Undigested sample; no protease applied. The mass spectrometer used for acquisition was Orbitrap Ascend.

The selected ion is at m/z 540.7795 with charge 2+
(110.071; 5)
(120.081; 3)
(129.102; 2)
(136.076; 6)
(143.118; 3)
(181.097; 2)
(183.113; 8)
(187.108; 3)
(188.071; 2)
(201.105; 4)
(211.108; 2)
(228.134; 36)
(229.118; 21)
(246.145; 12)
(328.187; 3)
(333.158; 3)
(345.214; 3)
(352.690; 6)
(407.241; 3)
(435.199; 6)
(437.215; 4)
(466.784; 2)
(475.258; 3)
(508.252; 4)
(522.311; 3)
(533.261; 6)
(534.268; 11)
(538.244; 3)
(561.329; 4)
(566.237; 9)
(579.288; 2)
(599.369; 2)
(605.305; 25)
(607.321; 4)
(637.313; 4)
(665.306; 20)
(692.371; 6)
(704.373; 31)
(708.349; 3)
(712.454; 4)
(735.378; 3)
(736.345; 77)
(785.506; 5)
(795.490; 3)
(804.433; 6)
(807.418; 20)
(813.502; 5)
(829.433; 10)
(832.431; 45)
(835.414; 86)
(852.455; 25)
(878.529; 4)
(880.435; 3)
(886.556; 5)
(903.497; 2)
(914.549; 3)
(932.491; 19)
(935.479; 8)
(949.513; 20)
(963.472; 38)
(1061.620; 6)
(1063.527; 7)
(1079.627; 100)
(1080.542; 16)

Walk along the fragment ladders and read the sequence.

The neutral mass of the precursor (m/z 540.7795, 2+) is 1079.544 Da.

The y ladder begins at 19.018 (water plus a proton) and is read from the C-terminus:
y2 246.145: +227.127 = a gap that may be A + R, or L/I + N, or Q + V (this step gives no order)
y3 345.214: +99.069 = V
y(n) 852.455: +507.241 = residues left unassigned
y(n) 949.513: +97.058 = P
MH+ - last y ion: 131.04 = M

b ladder as read from the N-terminus, with a proton (1.007) as the base:
b(n) 566.237: +565.230 = residues left unassigned
b(n) 665.306: +99.069 = V
b(n) 736.345: +71.039 = A
b(n) 835.414: +99.069 = V
b(n) 963.472: +128.058 = Q
From the last b ion to the whole peptide (MH+ - H2O): 99.07 = V

Across the two ladders, b 566.237 to the complement of y 852.455: 337.13 = residues left unassigned

The steps fix MP[337.13 Da]VAVQV, where a mass stands for residues that they leave open.

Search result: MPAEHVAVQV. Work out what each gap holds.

The gap of 337.13 is AEH, calculated 337.139.
Whole peptide: calculated 1079.543 Da, measured 1079.544.

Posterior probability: 99%
Peak annotations:
ion	m/z
b8	835.414
b7	736.345
b9	963.472
y2-H2O	228.134
internal PAEHVA	605.305
y8	852.455
y2-NH3	229.118
b6	665.306
y9	949.513
a8	807.418
y9-NH3	932.491
y2	246.145
internal PAEHV	534.268
b5	566.237
a9	935.479
internal PAEH	435.199
H immonium	110.071
internal AEHV	437.215
a6	637.313
a2	201.105
b6²⁺	333.158
y3-NH3	328.187
a7	708.349
y9²⁺	475.258
y3	345.214
internal HVAV	407.241
a5	538.244